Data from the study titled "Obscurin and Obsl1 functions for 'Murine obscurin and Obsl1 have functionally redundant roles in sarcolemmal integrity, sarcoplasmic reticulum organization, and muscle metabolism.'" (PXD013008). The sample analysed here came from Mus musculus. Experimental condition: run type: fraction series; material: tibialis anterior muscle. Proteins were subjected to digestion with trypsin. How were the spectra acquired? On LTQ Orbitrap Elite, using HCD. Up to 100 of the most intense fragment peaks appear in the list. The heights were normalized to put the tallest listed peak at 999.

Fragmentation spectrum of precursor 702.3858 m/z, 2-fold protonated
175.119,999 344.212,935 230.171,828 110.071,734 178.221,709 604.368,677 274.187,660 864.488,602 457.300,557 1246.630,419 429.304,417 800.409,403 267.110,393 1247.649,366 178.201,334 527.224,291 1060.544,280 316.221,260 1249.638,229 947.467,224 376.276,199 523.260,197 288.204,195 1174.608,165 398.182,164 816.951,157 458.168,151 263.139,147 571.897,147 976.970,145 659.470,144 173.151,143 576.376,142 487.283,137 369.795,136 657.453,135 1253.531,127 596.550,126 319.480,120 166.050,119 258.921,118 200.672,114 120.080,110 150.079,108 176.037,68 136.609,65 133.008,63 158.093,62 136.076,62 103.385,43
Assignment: (+229.16)-NIFPYHEVR (0.99)
Mods: a TMT 6/10/11-plex tag on the N-terminus
Elemental formula: C63[13C]4H99N16[15N]O16
Monoisotopic mass: 1402.7560 Da
Error: +0.7 ppm
Explained intensity: 64%
Backbone bonds with an ion: 6 of 8
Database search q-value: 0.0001
From protein: Glycogen debranching enzyme (Agl, F8VPN4)
Location: 1304-1312
Measured neutral mass: 1402.757 Da
Stretches of unproven order: P4-Y5, H6-E7
Interpreted peaks: 110.071 = Imm-H, 120.080 = Imm-F, 136.076 = Imm-Y, 158.093 = y1-17, 175.119 = y1, 230.171 = tag ion, 267.110 = int(HE), 274.187 = y2, 316.221 = a1, 344.212 = b1, 398.182 = int(PYH), 429.304 = a2, 457.300 = b2, 523.260 = y4-17, 527.224 = int(PYHE), 576.376 = a3, 604.368 = b3, 800.409 = y6, 864.488 = b5, 947.467 = y7, 1060.544 = y8